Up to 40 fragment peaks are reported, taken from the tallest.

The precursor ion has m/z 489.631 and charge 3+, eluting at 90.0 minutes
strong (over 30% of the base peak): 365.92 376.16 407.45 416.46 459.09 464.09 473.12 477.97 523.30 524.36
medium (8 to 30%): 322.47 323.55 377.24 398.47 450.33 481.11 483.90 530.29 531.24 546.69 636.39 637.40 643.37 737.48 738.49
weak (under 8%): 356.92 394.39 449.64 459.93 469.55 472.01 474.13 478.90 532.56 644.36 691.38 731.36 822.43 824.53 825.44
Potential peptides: {"[TMT6plex]-YHISTIFK[TMT6plex]": 0.99}
Modifications: a TMT 6/10/11-plex tag on the N-terminus and a TMT 6/10/11-plex tag on K8
Calculated mass: 1465.8699 Da
Source protein: Ubiquitin conjugation factor E4 B (UBE4B, O95155)
Residues: 994-1001
Precursor neutral mass: 1465.871 Da
Order not fixed by the main ion series: Y1-H2
Fragment matches: 322.47 [b3^2] | 365.92 [b4^2] | 376.16 [y1] | 377.24 [y1 isotope] | 407.45 [b5-18^2] | 416.46 [b5^2] | 469.55 [y6^2] | 473.12 [b6^2] | 483.90 [parent-18^3] | 523.30 [y2] | 530.29 [b2] | 546.69 [b7^2] | 636.39 [y3] | 643.37 [b3] | 737.48 [y4] | 824.53 [y5]

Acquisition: The sample was taken from Homo sapiens. The sample: run type: fraction series; strain: Jurkat; material: cells; health: T-cell acute lymphoblastic leukemia cell line; time: 4 hours; tmt channels: vehicle (DMSO) x3, ALV1 1 µM, ALV2 1 µM; fraction: 2. Cleaved with trypsin. The spectra come from Orbitrap Fusion Lumos, and fragmentation was by CID. MS2 resolution: low (0.5 m/z tolerance).